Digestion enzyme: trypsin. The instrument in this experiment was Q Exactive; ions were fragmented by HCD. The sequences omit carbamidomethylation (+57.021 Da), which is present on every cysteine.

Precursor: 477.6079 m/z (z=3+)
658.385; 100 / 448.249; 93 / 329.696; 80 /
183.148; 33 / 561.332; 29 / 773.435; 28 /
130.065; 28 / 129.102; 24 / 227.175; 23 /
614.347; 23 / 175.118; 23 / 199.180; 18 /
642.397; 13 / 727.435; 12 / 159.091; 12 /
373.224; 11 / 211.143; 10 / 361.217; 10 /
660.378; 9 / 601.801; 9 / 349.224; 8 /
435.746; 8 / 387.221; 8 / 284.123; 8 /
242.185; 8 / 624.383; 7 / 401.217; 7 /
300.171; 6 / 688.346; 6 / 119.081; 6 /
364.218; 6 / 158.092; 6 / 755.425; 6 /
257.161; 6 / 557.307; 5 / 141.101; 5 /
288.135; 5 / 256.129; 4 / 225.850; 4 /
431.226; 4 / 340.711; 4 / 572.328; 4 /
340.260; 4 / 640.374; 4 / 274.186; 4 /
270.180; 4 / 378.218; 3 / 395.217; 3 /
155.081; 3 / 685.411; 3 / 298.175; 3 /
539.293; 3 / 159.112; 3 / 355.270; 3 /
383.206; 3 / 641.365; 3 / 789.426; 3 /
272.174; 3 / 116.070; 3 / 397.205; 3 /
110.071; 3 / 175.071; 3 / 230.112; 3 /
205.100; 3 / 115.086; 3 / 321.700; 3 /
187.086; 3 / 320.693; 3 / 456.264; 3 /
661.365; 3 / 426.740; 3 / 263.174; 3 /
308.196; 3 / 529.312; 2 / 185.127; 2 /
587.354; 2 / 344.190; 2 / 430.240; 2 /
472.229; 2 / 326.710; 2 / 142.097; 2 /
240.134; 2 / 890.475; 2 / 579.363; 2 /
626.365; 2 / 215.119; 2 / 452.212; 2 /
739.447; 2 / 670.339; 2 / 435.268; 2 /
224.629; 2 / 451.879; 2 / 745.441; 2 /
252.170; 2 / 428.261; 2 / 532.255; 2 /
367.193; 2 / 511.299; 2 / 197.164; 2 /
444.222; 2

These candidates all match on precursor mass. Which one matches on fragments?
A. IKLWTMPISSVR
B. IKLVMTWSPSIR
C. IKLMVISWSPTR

Answer: A
Matched ions (b and y): 18 for A, 3 for B and 4 for C.

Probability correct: 0.99
Ion assignments: {"158.092": "y1-NH3", "159.091": "immonium W", "175.071": "internal SS", "175.118": "y1", "183.148": "internal PI-CO", "211.143": "internal PI", "224.629": "y4 2+", "242.185": "b2", "257.161": "y2-NH3", "272.174": "internal LW-CO", "274.186": "y2", "288.135": "internal WT", "298.175": "internal PIS", "300.171": "internal LW", "320.693": "y6-H2O 2+", "321.700": "b5 2+", "329.696": "y6 2+", "344.190": "y3-NH3", "355.270": "b3", "361.217": "y3", "378.218": "b6-H2O 2+", "383.206": "internal LWT-H2O", "387.221": "b6 2+", "395.217": "y7 2+", "401.217": "internal LWT", "426.740": "b7-H2O 2+", "428.261": "internal KLW", "430.240": "y4-H2O", "431.226": "y4-NH3", "435.746": "b7 2+", "448.249": "y4", "529.312": "internal KLWT", "532.255": "internal LWTM", "561.332": "y5", "624.383": "b5-H2O", "640.374": "y6-H2O", "641.365": "y6-NH3", "642.397": "b5", "658.385": "y6", "745.441": "a6", "755.425": "b6-H2O", "773.435": "b6", "789.426": "y7", "890.475": "y8"}